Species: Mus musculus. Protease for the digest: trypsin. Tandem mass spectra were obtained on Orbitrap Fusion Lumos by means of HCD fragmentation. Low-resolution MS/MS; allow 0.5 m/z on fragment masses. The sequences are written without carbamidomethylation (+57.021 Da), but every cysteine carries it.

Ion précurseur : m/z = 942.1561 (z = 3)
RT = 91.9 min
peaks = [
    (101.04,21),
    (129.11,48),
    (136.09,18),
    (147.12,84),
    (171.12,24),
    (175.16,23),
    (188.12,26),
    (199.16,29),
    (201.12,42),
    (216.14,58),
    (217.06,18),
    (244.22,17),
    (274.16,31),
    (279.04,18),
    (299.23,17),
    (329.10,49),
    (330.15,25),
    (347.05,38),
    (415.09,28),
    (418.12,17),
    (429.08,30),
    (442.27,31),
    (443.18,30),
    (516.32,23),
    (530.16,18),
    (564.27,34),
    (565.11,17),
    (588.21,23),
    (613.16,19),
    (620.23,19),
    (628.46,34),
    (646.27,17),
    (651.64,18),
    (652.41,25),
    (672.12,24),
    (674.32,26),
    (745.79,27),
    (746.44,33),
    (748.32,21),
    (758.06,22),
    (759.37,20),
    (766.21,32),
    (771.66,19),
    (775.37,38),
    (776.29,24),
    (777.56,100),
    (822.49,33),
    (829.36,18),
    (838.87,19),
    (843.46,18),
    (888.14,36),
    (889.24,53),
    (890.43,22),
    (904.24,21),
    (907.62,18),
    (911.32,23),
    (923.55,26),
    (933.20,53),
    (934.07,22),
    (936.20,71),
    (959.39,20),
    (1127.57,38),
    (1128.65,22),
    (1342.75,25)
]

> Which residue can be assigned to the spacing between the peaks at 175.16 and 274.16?
The match is valine (V): gap 99.00, residue mass 99.07.

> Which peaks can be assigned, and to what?
175.16 (y1+), 274.16 (y2+), 516.32 (y4+), 674.32 (y6+), 775.37 (y7+), 1127.57 (y11+), 564.27 (y11++), 628.46 (y12++), 1342.75 (y13+), 672.12 (y13++), 822.49 (y16++), 904.24 (y17++), 216.14 (b2+), 347.05 (b3+), 933.20 (b17++), 329.10 (b3-H2O+), 530.16 (b5-NH3+), 101.04 (a1+), 188.12 (a2+), 620.23 (a6+), 748.32 (a7+), 936.20 (p-H2O+++), 136.09 (imm. Y), 1128.65 (y11+ isotope)

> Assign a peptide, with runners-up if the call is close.
QSMLSTQNQYSTLSKPAALTGTLEVR, almost certain, 99%

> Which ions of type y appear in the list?
y1, y2, y4, y6, y7, y11, y12, y13, y16 and y17.

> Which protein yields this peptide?
Serine/threonine-protein kinase N2 (Pkn2, Q8BWW9), residues 308 to 333.

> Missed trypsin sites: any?
No site was missed.